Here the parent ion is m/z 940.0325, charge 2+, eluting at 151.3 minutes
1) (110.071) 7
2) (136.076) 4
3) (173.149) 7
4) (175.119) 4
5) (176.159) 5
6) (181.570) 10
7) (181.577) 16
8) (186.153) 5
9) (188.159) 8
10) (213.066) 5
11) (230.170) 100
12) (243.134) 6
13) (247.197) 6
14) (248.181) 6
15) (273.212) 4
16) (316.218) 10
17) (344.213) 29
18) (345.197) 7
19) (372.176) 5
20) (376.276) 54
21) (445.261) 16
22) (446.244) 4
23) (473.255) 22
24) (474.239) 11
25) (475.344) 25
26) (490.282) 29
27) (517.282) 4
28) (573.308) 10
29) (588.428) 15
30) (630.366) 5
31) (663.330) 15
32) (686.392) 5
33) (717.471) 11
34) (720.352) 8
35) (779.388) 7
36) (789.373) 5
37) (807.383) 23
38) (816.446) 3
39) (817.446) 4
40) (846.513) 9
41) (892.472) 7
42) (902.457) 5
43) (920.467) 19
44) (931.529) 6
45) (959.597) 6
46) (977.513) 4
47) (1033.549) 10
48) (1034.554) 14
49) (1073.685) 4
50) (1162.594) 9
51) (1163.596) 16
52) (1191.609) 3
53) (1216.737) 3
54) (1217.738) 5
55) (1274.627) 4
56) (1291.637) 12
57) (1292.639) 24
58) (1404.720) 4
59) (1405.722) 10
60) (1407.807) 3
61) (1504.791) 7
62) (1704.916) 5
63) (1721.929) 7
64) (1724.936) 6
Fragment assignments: 376.276 (y(1) +K(tmt)), 475.344 (y(2) +V), 588.428 (y(3) +L), 717.471 (y(4) +E), 846.513 (y(5) +E), 959.597 (y(6) +L), 1216.737 (y(9) +GSL), 344.213 (b(1) +(tmt)-N), 473.255 (b(2) +E), 663.330 (b(3) +W(kyn)), 720.352 (b(4) +G), 807.383 (b(5) +S), 920.467 (b(6) +L), 1033.549 (b(7) +L), 1162.594 (b(8) +E), 1291.637 (b(9) +E), 1404.720 (b(10) +L), 789.373 (b(5)-H2O), 902.457 (b(6)-H2O), 316.218 (a(1)), 445.261 (a(2)), 779.388 (a(5)), 892.472 (a(6)), 243.134 (int LE), 372.176 (int LEE), 230.170 (whole tag)
Shortlist:
- (tmt)-NEW(kyn)GSLLEELVK(tmt) [0.90]
PTMs: a TMT 6/10/11-plex tag on the N-terminus, oxidation to kynurenine on W3 and a TMT 6/10/11-plex tag on K12; Molecular formula: C79[13C]8H141N17[15N]2O26; Mass error: +0.0 ppm; Matched intensity: 60%; Bonds covered: 11 of 11; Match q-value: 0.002; Species: Mus musculus; Observed mass: 1878.050 Da; Residues the ladder does not order: none

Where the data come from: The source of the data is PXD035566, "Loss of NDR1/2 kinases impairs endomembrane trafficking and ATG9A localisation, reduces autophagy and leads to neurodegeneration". The sample was obtained from Mus musculus. Conditions of this sample: strain: C57BL/6J background; material: hippocampus; time: postnatal day 20; extract: total proteome (phospho-enrichment flow-through), high-pH reversed-phase fraction; tmt mix: 5 control and 5 Ndr1/2 double knockout hippocampi; fraction: high-pH fraction 4. Digestion was done with trypsin. Mass spectrometer Orbitrap Eclipse, fragmentation HCD.